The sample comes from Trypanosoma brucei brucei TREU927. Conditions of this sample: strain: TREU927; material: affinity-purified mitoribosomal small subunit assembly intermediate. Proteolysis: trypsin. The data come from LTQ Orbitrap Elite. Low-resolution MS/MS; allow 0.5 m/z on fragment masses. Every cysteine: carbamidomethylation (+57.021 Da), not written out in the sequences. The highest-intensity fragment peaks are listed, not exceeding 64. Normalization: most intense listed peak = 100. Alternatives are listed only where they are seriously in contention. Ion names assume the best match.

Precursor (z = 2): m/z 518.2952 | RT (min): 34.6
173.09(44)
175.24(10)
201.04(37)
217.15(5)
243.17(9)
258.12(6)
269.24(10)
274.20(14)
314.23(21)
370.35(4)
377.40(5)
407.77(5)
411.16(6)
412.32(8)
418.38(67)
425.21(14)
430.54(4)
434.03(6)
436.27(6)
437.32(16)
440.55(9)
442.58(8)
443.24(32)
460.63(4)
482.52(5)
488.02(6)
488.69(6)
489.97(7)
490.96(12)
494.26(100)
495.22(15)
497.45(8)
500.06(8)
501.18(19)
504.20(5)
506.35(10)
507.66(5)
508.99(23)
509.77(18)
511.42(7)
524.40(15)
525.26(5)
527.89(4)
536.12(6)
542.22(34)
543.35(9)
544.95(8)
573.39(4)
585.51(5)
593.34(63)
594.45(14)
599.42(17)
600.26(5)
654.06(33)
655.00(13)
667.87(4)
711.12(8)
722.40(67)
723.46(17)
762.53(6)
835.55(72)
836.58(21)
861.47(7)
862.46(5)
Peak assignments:
  173.09 a2
  175.24 y1
  201.04 b2
  274.20 y2
  314.23 b3
  418.38 y7++
  425.21 b4-H2O
  437.32 y3
  443.24 b4
  494.26 y4
  495.22 y4 iso1
  524.40 b5-H2O
  525.26 b5-H2O iso1
  542.22 b5
  543.35 b5 iso1
  593.34 y5
  594.45 y5 iso1
  599.42 b6
  600.26 b6 iso1
  722.40 y6
  723.46 y6 iso1
  762.53 b7
  835.55 y7
  836.58 y7 iso1
  861.47 b8
Candidate sequences:
1. SLLEVGYVR - almost certain
Modified residues: none | Monoisotopic mass: 1034.5760 Da | Error: -0.2 ppm | Share of listed intensity explained: 69% | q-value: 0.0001 | From protein: Flagellar attachment zone protein 1 conserved domain-containing protein (TB927.1.4310, Q4GYE7) | Residues: 1203-1211 | Protein's organism: Trypanosoma brucei | Measured neutral mass: 1034.576 Da